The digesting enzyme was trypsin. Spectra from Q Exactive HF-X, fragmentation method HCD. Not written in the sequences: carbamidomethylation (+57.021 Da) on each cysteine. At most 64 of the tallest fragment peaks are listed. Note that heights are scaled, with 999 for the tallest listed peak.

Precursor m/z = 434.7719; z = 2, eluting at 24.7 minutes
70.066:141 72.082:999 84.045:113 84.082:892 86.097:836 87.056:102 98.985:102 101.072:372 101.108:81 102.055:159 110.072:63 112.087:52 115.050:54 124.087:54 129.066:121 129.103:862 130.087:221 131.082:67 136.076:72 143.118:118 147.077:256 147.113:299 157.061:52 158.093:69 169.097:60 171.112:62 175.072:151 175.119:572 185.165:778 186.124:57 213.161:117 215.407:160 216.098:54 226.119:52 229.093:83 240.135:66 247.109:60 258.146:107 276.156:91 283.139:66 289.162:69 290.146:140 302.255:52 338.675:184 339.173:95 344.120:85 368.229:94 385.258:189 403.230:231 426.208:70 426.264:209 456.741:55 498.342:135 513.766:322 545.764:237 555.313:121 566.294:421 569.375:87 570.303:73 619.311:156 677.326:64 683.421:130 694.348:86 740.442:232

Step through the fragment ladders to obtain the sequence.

Neutral precursor mass: 867.529 Da, from m/z 434.7719 at charge 2+.

y series, read from the C-terminus, beginning at water plus a proton (19.018):
y1 175.119: +156.101 = R
y3 385.258: +210.139 = tentatively L/I + P, order unknown
y4 498.342: +113.084 = L/I
y5 569.375: +71.033 = A
y6 683.421: +114.046 = N
y7 740.442: +57.021 = G
MH+ minus the last y ion: 128.09 = K

From these steps alone: KGNAL[210.139 Da]R. L = Leu or Ile.

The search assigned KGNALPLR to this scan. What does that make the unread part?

- PL: calculated 210.137, observed 210.139
The peptide's calculated mass is 867.529 Da.

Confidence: 99%
Peaks accounted for:
mz,ion
175.119,y1 +R
385.258,y3 +PL
498.342,y4 +L
569.375,y5 +A
683.421,y6 +N
740.442,y7 +G
186.124,b2 +KG
158.093,y1-NH3
368.229,y3-NH3
169.097,b2-NH3
283.139,b3-NH3
101.108,a1
426.264,precursor-NH3^2
70.066,immonium P
84.082,immonium K-NH3
86.097,immonium L/I
87.056,immonium N
112.087,immonium R-NH3